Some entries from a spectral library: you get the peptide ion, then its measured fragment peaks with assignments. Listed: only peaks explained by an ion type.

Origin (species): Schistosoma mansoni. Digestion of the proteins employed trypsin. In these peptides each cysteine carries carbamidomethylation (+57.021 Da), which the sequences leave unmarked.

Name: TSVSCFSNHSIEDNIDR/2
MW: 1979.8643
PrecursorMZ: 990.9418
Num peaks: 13
175.12 90 y1
189.09 18 b2
248.07 13 int. SC
270.14 26 b3-H2O
357.18 17 b4-H2O
517.27 85 y4
632.30 55 y5
761.35 30 y6
874.42 41 y7
961.46 92 y8
1098.51 81 y9
1212.57 22 y10
1299.59 100 y11
Estimated confidence: 0.99

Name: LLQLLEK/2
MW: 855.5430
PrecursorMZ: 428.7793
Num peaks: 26
84.04 6 Imm-E-H2O
84.08 8 Imm-K-NH3
86.10 100 Imm-L/I
101.07 7 Imm-Q
102.06 4 Imm-E
129.10 12 y1-H2O
130.09 5 y1-NH3
147.11 11 y1
199.18 35 a2
214.15 3 int. LQ-CO
225.12 1 int. LE-H2O
227.18 8 b2
242.15 9 int. LQ
243.13 3 int. LE
258.14 7 y2-H2O
276.16 8 y2
337.22 2 b3-H2O
338.21 3 b3-NH3
355.23 9 b3
389.24 10 y3
484.28 3 int. QLLE
502.32 11 y4
612.37 6 y5-H2O
613.35 15 y5-NH3
630.38 12 y5
743.47 12 y6
Estimated confidence: 0.99

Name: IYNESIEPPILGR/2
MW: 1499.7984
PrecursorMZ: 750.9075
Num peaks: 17
136.08 24 Imm-Y
175.12 14 y1
232.14 4 y2
249.16 16 a2
277.16 5 b2
313.11 6 int. NES-H2O
331.13 3 int. NES
345.22 3 y3
391.20 5 b3
407.16 3 int. YNE
635.39 5 y6-NH3
652.41 100 y6
781.46 25 y7
894.54 16 y8
981.58 30 y9
1110.62 10 y10
1224.66 20 y11
Estimated confidence: 0.99

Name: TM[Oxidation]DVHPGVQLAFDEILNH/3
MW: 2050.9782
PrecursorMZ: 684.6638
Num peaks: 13
249.09 16 b2
253.09 29 y2-NH3
270.12 100 y2
383.20 52 y3
600.25 44 b5
625.33 16 y5
740.36 16 y6
853.38 54 b8
887.43 58 y7
958.46 40 y8
981.44 80 b9
1071.54 19 y9
1076.53 72 b10-H2O
Estimated confidence: 0.99